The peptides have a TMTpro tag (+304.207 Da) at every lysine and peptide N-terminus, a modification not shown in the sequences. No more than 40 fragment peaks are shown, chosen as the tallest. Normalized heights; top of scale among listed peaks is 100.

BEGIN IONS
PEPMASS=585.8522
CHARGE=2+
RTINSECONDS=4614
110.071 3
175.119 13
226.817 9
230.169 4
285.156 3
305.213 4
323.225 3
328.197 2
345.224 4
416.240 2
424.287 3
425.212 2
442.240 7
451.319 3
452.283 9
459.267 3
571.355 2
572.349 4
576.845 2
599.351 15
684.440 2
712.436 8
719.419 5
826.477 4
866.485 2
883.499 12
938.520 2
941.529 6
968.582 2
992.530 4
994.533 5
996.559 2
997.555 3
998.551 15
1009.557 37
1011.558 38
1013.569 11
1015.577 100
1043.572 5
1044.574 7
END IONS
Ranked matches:
1. FFINGIR (0.99)
Mods: only the fixed ones | Elemental formula: C50[13C]7H88N12[15N]2O12 | Bonds covered: 6 of 6
Labelled peaks:
175.12 y1
345.22 y3
459.27 y4
572.35 y5
719.42 y6
452.28 b1
599.35 b2
712.44 b3
826.48 b4
883.50 b5
328.20 y3-NH3
442.24 y4-NH3
424.29 a1
571.36 a2
684.44 a3
576.85 precursor-H2O^2
285.16 ING internal
305.21 whole tag

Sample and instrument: The proteins underwent trypsin digestion. Instrument | Orbitrap Fusion Lumos.